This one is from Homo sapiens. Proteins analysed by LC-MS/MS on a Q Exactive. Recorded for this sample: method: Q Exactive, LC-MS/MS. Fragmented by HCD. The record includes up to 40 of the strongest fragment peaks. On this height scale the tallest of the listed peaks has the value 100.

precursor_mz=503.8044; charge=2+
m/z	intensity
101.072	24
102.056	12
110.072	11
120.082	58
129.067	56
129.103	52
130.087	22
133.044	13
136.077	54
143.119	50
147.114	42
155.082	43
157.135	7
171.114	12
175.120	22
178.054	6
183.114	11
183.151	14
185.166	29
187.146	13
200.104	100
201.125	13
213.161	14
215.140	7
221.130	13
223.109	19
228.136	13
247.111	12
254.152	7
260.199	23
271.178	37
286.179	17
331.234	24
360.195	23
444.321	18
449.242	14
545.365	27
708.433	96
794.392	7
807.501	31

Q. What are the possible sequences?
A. AGAVYTLALK
Confidence: 0.99
Could also be: n/a

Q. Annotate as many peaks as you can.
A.
a2	101.072
b2	129.067
y1-H2O	129.103
y1-NH3	130.087
immonium Y	136.077
int(AV-CO)	143.119
y1	147.114
int(AV)	171.114
int(TL-CO)	187.146
b3	200.104
int(TL)	215.140
int(GAV)	228.136
y2	260.199
int(TLA)	286.179
y3	331.234
y4	444.321
int(YTLA)	449.242
y5	545.365
y6	708.433
y7	807.501

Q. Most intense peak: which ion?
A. It is b3 at m/z 200.104: the first 3 residues (AGA), charge 1+.

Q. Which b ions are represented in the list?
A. b2 and b3.